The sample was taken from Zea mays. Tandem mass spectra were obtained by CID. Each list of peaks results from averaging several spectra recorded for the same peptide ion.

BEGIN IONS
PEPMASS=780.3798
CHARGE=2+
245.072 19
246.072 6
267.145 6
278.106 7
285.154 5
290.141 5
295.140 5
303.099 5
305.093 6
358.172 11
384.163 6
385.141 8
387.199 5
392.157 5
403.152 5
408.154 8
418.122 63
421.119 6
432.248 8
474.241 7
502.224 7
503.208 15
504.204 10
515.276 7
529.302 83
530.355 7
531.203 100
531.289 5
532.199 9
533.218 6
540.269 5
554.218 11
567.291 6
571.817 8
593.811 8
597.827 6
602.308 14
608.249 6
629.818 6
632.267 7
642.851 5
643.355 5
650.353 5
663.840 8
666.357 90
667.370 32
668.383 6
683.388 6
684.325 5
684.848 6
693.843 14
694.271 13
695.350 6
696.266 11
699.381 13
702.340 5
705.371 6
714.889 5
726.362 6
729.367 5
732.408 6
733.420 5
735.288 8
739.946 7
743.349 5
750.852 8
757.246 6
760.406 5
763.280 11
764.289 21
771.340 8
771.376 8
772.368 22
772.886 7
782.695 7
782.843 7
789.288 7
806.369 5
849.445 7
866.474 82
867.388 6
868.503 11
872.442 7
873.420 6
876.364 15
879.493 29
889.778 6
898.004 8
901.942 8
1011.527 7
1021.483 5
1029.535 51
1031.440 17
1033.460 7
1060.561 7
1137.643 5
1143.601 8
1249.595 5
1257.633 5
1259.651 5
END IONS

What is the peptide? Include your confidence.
{"[Acetyl]-MEDLYSIHPGISR": 0.99}

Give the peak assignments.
[(432.248, "y4"), (529.302, "y5"), (666.357, "y6"), (866.474, "y8"), (1029.535, "y9"), (515.276, "y9^2"), (571.817, "y10^2"), (1257.633, "y11"), (693.843, "y12^2"), (303.099, "b2"), (418.122, "b3"), (531.203, "b4"), (694.271, "b5"), (1031.440, "b8"), (849.445, "y8-NH3"), (1011.527, "y9-H2O"), (684.848, "y12-H2O^2"), (763.280, "b6-H2O"), (876.364, "b7-H2O"), (684.325, "b12-H2O^2"), (503.208, "a4"), (771.376, "parent-H2O^2"), (245.072, "int ED"), (246.072, "int ED iso1"), (504.204, "a4 iso1"), (532.199, "b4 iso1"), (667.370, "y6 iso1"), (668.383, "y6 iso2")]

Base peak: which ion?
The ion at m/z 531.203 is b4, corresponding to the first 4 residues (MEDL), charge 1+.

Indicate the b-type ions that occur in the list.
b2, b3, b4, b5 and b8.

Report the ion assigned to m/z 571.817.
The ion observed at m/z 571.817 is y10^2. It represents the last 10 residues (LYSIHPGISR), charge 2+.